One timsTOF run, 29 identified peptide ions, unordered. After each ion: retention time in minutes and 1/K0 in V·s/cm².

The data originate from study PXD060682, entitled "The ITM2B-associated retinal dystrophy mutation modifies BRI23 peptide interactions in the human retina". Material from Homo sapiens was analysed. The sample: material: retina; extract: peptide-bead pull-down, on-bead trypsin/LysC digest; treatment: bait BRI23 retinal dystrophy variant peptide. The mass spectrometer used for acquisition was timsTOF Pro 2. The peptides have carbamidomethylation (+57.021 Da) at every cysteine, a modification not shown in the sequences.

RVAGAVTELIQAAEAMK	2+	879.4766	41.4	1.161
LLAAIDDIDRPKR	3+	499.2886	22.0	0.815
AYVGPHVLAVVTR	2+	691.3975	26.6	1.003
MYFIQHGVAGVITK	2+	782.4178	29.2	1.082
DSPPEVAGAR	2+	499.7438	9.3	0.801
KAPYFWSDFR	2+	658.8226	32.2	0.980
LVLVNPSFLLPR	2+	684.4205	42.3	0.987
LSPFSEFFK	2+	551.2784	39.6	0.861
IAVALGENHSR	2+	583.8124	12.7	0.927
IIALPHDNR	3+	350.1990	14.9	0.750
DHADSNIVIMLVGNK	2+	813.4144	37.1	1.054
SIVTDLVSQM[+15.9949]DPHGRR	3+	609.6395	35.9	0.832
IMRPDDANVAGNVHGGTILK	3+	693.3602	19.7	0.987
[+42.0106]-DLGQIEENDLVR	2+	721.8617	27.5	1.027
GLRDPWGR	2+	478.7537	16.7	0.833
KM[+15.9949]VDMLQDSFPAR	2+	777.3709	23.2	1.032
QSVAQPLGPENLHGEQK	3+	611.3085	15.5	0.899
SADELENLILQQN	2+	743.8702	38.9	0.998
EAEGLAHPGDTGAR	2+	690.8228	8.0	0.976
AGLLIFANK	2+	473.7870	33.5	0.824
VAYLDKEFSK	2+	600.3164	17.9	0.924
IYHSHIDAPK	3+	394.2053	7.6	0.751
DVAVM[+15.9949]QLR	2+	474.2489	22.7	0.812
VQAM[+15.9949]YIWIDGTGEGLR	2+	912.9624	35.1	1.136
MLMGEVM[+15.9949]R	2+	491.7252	23.6	0.836
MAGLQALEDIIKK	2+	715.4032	39.6	1.042
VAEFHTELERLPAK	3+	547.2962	20.8	0.852
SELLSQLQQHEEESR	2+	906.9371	23.8	1.144
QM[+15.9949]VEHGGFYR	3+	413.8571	12.3	0.792